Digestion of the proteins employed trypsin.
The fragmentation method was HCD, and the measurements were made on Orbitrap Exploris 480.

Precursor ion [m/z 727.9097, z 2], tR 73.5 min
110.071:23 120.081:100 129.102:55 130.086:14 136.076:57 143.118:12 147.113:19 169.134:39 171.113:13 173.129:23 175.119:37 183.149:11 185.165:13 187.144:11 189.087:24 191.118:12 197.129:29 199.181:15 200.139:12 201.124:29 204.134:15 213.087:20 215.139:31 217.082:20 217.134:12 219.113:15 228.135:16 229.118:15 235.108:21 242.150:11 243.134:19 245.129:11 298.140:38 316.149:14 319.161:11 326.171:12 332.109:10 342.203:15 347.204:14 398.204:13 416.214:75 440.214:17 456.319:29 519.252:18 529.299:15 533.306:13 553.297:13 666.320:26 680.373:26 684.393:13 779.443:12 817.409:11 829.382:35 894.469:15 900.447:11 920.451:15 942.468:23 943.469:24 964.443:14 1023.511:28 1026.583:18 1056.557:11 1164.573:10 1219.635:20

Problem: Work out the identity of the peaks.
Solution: y1+ +K = 147.11, y2+ +G = 204.13, y3+ +N[Deamidated] = 319.16, y4+ +P = 416.21, y5+ +L = 529.30, y10+ = 1026.58, b3+ +DSI = 316.15, y1-H2O+ = 129.10, y1-NH3+ = 130.09, y4-H2O+ = 398.20, b3-H2O+ = 298.14

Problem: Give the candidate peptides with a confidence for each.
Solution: DSILGLEVVLPN[Deamidated]GK [0.98]

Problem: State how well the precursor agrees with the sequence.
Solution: Expected m/z 727.9087; deviation +1.4 ppm.

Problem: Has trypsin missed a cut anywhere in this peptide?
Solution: Count: 0.